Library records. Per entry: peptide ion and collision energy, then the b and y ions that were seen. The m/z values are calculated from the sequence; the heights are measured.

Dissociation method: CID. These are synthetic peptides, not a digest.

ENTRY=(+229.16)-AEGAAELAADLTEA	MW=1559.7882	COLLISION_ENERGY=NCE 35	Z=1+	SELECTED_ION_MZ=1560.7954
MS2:
487.271:40 "b3+";
558.308:120 "b4+";
629.346:130 "b5+";
758.388:380 "b6+";
871.472:350 "b7+";
942.509:420 "b8+";
1013.547:300 "b9+";
1128.573:999 "b10+";
1131.553:30 "y12+";
1241.657:370 "b11+";
1260.595:20 "y13+";
1342.705:230 "b12+";
1471.748:450 "b13+"

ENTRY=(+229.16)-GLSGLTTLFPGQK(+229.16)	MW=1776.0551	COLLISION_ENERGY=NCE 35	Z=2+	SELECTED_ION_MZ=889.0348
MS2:
287.192:30 "b1+";
376.276:90 "y1+";
400.276:60 "b2+";
459.784:10 "y6++";
487.308:70 "b3+";
504.334:40 "y2+";
544.329:110 "b4+";
561.356:50 "y3+";
657.413:200 "b5+";
658.409:999 "y4+";
758.461:130 "b6+";
805.477:370 "y5+";
859.509:170 "b7+";
918.561:90 "y6+";
972.593:310 "b8+";
1019.609:110 "y7+";
1119.661:519 "b9+";
1120.656:360 "y8+";
1233.740:20 "y9+";
1273.735:10 "b11+";
1290.762:50 "y10+";
1377.794:60 "y11+";
1401.794:30 "b12+"

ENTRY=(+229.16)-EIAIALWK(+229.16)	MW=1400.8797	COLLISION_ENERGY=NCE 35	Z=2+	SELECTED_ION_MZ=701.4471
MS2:
359.213:579 "b1+";
376.276:470 "y1+";
472.297:490 "b2+";
543.334:859 "b3+";
562.355:949 "y2+";
656.418:859 "b4+";
675.439:609 "y3+";
727.455:859 "b5+";
746.476:999 "y4+";
840.539:679 "b6+";
859.560:529 "y5+";
930.597:609 "y6+";
1026.619:190 "b7+";
1043.682:440 "y7+"

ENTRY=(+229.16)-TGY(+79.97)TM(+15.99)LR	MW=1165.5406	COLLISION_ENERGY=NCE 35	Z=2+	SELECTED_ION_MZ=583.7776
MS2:
175.119:649 "y1+";
268.647:10 "y4++";
288.203:589 "y2+";
331.218:460 "b1+";
388.239:170 "b2+";
390.162:40 "y5++";
418.672:150 "y6++";
435.238:110 "y3+";
536.286:250 "y4+";
631.269:260 "b3+";
732.317:260 "b4+";
779.316:90 "y5+";
836.337:609 "y6+";
879.352:739 "b5+";
992.436:999 "b6+"

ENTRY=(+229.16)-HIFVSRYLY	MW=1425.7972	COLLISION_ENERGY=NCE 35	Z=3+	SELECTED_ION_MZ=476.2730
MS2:
182.081:260 "y1+";
184.118:10 "b1++";
240.660:100 "b2++";
295.165:30 "y2+";
314.194:659 "b3++";
363.729:180 "b4++";
367.229:869 "b1+";
400.719:130 "y6++";
407.245:240 "b5++";
458.229:10 "y3+";
480.313:460 "b2+";
485.295:100 "b6++";
530.795:60 "y8++";
566.827:230 "b7++";
614.330:70 "y4+";
623.369:999 "b8++";
627.382:310 "b3+";
701.362:789 "y5+";
726.450:20 "b4+";
800.430:789 "y6+";
947.499:150 "y7+"

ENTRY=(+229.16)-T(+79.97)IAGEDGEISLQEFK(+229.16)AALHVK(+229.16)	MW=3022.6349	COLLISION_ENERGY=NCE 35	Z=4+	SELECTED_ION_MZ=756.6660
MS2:
306.705:190 "y3++";
363.247:60 "y4++";
376.276:480 "y1+";
398.766:30 "y5++";
408.945:20 "y7+++";
411.184:70 "b1+";
434.284:20 "y6++";
457.967:60 "y8+++";
475.344:529 "y2+";
500.982:30 "y9+++";
524.268:60 "b2+";
543.668:50 "y10+++";
581.362:150 "y11+++";
595.305:200 "b3+";
610.373:210 "y12+++";
612.403:809 "y3+";
612.913:290 "y7++";
648.068:210 "y13+++";
652.327:80 "b4+";
686.447:719 "y8++";
691.082:80 "y14+++";
710.089:370 "y15+++";
725.487:400 "y4+";
748.432:60 "y16+++";
781.369:200 "b5+";
791.446:20 "y17+++";
796.524:140 "y5+";
810.453:180 "y18+++";
814.998:769 "y10++";
834.132:230 "y19+++";
850.440:430 "b19+++";
867.561:130 "y6+";
871.540:639 "y11++";
883.463:450 "b20+++";
896.396:220 "b6+";
915.056:999 "y12++";
953.418:100 "b7+";
971.598:230 "y13++";
1036.119:30 "y14++";
1064.630:70 "y15++";
1079.048:20 "b15++";
1082.460:430 "b8+";
1114.566:70 "b16++";
1122.144:30 "y16++";
1150.085:230 "b17++";
1186.665:20 "y17++";
1195.545:140 "b9+";
1206.627:330 "b18++";
1215.176:20 "y18++";
1250.694:10 "y19++";
1275.156:10 "b19++";
1282.577:30 "b10+";
1395.661:20 "b11+"

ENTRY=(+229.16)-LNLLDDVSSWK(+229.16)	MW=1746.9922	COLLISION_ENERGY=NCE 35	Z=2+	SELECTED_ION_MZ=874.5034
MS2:
343.254:160 "b1+";
376.276:240 "y1+";
457.297:330 "b2+";
562.355:170 "y2+";
570.381:320 "b3+";
649.387:200 "y3+";
683.465:270 "b4+";
736.419:440 "y4+";
798.492:999 "b5+";
835.488:899 "y5+";
913.519:999 "b6+";
950.514:889 "y6+";
1012.588:220 "b7+";
1065.541:430 "y7+";
1099.620:110 "b8+";
1178.625:300 "y8+";
1186.652:70 "b9+";
1291.710:120 "y9+";
1372.731:60 "b10+";
1405.752:230 "y10+"

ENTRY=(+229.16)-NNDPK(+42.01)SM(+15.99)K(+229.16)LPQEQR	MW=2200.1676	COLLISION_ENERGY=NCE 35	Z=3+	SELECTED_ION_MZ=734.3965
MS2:
303.178:70 "y2+";
344.213:10 "b1+";
458.256:20 "b2+";
573.283:729 "b3+";
657.331:70 "y5+";
670.336:10 "b4+";
681.374:20 "y9++";
716.387:30 "b8++";
770.416:20 "y6+";
772.929:80 "b9++";
814.953:999 "y11++";
840.441:20 "b5+";
885.485:20 "b11++";
929.488:10 "y13++";
950.006:130 "b12++";
1014.035:40 "b13++"

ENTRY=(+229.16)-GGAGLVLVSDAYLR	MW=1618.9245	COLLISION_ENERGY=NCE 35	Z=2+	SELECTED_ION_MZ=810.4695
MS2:
287.192:30 "b1+";
288.203:20 "y2+";
344.213:50 "b2+";
415.250:80 "b3+";
451.266:20 "y3+";
472.272:160 "b4+";
522.303:999 "y4+";
585.356:380 "b5+";
637.330:110 "y5+";
638.867:40 "y12++";
684.424:529 "b6+";
724.362:150 "y6+";
797.508:280 "b7+";
823.431:110 "y7+";
896.577:300 "b8+";
936.515:250 "y8+";
983.609:70 "b9+";
1035.583:210 "y9+";
1098.636:839 "b10+";
1148.667:50 "y10+";
1169.673:90 "b11+";
1205.689:150 "y11+";
1276.726:30 "y12+";
1332.736:90 "b12+";
1333.747:100 "y13+";
1445.820:90 "b13+"